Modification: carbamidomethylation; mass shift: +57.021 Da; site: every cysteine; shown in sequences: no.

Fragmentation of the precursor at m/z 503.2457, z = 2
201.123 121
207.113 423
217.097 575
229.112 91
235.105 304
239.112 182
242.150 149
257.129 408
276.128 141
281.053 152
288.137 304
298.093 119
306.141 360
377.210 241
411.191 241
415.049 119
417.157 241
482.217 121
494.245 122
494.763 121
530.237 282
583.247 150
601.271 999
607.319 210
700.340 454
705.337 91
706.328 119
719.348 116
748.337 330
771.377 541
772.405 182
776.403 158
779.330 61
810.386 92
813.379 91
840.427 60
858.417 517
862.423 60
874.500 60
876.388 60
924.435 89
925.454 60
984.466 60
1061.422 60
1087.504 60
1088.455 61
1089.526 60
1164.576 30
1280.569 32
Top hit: FSAVALCHT, very strong, 99%
Modified residues: only the fixed ones | Molecular formula: C44H68N12O13S | Precursor mass error: +1.9 ppm | Matched intensity: 63% | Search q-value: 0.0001 | Source protein: Ubiquitin carboxyl-terminal hydrolase (A0A8K9V5S1) | Location: 212-220 | Protein's organism: Oncorhynchus mykiss | Neutral mass: 1004.477 Da | Residues whose order the peaks leave open: H8-T9
Assigned peaks: a2 (207.113); b2-18 (217.097); b2 (235.105); y2-18 (239.112); int AVA (242.150); y2 (257.129); b3-18 (288.137); int CH (298.093); b3 (306.141); y3 (417.157); int ALCH (482.217); precursor-18(2+) (494.245); y4 (530.237); y5 (601.271); y6 (700.340); y7 (771.377); y8 (858.417)

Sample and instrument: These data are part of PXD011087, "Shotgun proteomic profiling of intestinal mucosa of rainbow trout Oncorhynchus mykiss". Organism of origin: Oncorhynchus mykiss. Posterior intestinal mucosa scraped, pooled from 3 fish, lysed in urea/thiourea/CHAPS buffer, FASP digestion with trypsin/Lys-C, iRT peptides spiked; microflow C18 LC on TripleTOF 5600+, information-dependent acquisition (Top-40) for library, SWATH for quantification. Experimental condition: material: posterior intestinal mucosa; treatment: mock exposure (sterile tryptic soya broth); time: 3 days post exposure; extract: FASP tryptic digest. Digested with trypsin. Instrument: TripleTOF 5600.